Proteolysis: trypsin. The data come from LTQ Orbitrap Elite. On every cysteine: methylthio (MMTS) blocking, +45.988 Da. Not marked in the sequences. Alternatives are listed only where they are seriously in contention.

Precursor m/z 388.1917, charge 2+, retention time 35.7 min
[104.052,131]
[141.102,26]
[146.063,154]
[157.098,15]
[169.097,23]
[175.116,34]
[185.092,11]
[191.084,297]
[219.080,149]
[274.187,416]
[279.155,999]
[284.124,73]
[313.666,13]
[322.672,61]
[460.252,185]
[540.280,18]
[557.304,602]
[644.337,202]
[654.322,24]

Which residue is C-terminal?
R (arginine).

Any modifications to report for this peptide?
No.

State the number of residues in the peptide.
Length: 7 residues.

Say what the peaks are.
274.187 (y2 +VR) | 460.252 (y4 +AD) | 557.304 (y5 +P) | 279.155 (y5++) | 644.337 (y6 +S) | 322.672 (y6++) | 219.080 (b2 +MS) | 540.280 (y5-NH3) | 313.666 (y6-H2O++) | 191.084 (a2) | 141.102 (PA-CO internal) | 157.098 (SP-CO internal) | 169.097 (PA internal) | 185.092 (SP internal) | 284.124 (PAD internal) | 104.052 (immonium M)

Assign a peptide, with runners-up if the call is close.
{"MSPADVR": 0.99}

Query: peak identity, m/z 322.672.
The peak at m/z 322.672 is y6++: the last 6 residues (SPADVR), charge 2+.

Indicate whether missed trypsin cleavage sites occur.
None.

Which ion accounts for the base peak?
The peak at m/z 279.155 belongs to y5++, i.e. the last 5 residues (PADVR), charge 2+.